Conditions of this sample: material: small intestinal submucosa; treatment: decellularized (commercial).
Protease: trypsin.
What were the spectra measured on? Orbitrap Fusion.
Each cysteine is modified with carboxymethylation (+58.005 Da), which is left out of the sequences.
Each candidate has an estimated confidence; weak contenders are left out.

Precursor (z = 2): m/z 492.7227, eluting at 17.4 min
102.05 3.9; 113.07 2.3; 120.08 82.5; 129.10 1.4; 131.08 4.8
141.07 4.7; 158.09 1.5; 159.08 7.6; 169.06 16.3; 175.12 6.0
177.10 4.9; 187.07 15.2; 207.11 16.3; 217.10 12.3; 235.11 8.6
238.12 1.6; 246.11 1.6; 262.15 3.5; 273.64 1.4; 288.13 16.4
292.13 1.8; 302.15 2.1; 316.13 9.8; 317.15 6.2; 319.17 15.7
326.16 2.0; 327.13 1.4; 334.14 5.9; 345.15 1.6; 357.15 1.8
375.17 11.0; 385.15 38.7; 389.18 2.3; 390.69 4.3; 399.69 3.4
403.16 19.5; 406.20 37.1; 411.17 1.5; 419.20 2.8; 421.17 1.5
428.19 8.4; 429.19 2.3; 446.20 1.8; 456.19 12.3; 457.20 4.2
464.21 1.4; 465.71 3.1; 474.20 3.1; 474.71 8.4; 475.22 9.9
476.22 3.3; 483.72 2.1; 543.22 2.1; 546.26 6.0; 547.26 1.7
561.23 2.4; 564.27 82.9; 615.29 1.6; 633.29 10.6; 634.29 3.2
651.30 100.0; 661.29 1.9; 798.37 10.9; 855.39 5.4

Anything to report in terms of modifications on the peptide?
No modification to report.

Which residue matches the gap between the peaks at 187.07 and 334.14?
The difference is 147.07, which corresponds to phenylalanine (F), residue mass 147.07.

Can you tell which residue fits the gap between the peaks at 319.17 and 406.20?
Observed difference: 87.03. Matching residue: serine (S). Residue mass: 87.03.

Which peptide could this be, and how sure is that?
EGFSASSGSR (prob. 0.99)

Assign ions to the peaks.
a1 at 102.05 | immonium F at 120.08 | y1-17 at 158.09 | a2 at 159.08 | b2-18 at 169.06 | y1 at 175.12 | b2 at 187.07 | internal FS-28 at 207.11 | internal FS-18 at 217.10 | internal FS at 235.11 | y5-18^2 at 238.12 | internal SAS at 246.11 | y2 at 262.15 | y6-18^2 at 273.64 | internal GFS at 292.13 | y3-17 at 302.15 | b3-18 at 316.13 | y7-18^2 at 317.15 | y3 at 319.17 | y7^2 at 326.16 | b3 at 334.14 | y4-17 at 389.18 | y8-18^2 at 390.69 | y8^2 at 399.69 | b4-18 at 403.16 | y4 at 406.20 | y9-18^2 at 419.20 | b4 at 421.17 | b5-18 at 474.20 | y5-18 at 475.22 | p-18^2 at 483.72 | y6-18 at 546.26 | b6-18 at 561.23 | y6 at 564.27 | y7-18 at 633.29 | y7 at 651.30 | y8 at 798.37 | y9 at 855.39